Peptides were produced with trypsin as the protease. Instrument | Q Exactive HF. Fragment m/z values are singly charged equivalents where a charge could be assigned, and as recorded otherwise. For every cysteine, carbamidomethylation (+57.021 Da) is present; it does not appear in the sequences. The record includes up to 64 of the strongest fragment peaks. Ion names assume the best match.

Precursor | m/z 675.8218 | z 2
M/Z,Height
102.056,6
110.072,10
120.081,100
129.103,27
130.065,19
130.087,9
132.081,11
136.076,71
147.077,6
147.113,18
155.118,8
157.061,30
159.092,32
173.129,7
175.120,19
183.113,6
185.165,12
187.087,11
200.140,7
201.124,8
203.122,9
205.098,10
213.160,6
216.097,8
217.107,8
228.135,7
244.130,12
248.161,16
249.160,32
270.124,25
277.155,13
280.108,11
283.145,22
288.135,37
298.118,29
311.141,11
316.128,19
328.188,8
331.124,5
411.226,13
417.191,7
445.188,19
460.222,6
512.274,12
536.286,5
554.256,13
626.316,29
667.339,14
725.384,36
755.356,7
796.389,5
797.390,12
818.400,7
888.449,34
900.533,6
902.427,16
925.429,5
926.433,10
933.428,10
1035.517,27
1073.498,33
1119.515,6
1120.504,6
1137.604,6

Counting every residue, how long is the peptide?
The peptide is 10 residues long.

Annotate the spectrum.
147.113 (y1+ +K) | 248.161 (y2+ +T) | 411.226 (y3+ +Y) | 512.274 (y4+ +T) | 626.316 (y5+ +N) | 725.384 (y6+ +V) | 888.449 (y7+ +Y) | 1035.517 (y8+ +F) | 316.128 (b2+ +EW) | 129.103 (y1-H2O+) | 130.087 (y1-NH3+) | 298.118 (b2-H2O+) | 445.188 (b3-H2O+) | 102.056 (a1+) | 288.135 (a2+) | 216.097 (NT internal) | 283.145 (FY-CO internal) | 311.141 (FY internal) | 120.081 (immonium F) | 136.076 (immonium Y) | 159.092 (immonium W)

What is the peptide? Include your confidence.
EWFYVNTYTK, 0.99

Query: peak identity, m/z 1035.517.
m/z 1035.517 corresponds to y8+, i.e. the last 8 residues (FYVNTYTK), charge 1+.

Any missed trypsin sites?
None present.